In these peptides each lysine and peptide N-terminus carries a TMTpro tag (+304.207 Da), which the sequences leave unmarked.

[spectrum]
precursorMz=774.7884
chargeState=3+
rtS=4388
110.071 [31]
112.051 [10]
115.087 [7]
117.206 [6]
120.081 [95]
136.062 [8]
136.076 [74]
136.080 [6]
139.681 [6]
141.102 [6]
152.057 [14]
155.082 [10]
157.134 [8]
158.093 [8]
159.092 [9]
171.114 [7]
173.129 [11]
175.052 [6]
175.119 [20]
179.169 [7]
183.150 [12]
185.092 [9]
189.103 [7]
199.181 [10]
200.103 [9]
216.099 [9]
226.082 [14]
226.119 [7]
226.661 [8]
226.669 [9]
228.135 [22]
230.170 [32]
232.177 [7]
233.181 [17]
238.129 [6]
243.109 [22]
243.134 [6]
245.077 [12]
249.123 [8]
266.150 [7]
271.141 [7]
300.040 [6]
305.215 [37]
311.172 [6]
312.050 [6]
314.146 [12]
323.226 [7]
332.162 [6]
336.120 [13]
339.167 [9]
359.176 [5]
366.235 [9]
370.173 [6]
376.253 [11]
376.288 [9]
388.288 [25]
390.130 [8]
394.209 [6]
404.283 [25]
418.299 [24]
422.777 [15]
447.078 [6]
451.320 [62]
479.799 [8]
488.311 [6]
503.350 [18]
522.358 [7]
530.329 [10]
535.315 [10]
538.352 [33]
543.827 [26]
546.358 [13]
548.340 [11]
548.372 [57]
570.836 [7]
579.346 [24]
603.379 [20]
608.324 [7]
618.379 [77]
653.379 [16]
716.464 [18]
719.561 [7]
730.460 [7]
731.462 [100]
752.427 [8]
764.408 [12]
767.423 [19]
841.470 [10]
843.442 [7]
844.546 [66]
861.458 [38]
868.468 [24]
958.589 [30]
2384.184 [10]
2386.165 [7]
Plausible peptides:
  VVDLLNQAALITNDSK - 99%
Chemical formula: C90[13C]14H178N22[15N]4O32; Share of listed intensity explained: 33%; Backbone bonds with an ion: 11 of 15; From protein: Symplekin (SYMPK, Q92797); Residues: 36-51; Species: Homo sapiens; Order not fixed by the main ion series: Q7-I11
Interpreted peaks: 451.320 [y1], 538.352 [y2], 653.379 [y3], 767.423 [y4], 868.468 [y5], 404.283 [b1], 503.350 [b2], 618.379 [b3], 731.462 [b4], 844.546 [b5], 958.589 [b6], 376.288 [a1], 271.141 [QAA internal], 314.146 [NQA internal], 305.215 [intact tag]

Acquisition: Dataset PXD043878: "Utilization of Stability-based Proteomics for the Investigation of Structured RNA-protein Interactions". Species sampled: Homo sapiens. The sample: strain: LNCaP; material: nuclear lysate. Cleavage enzyme: trypsin. The measurements used Orbitrap Exploris 480 as the mass spectrometer and HCD for fragmentation.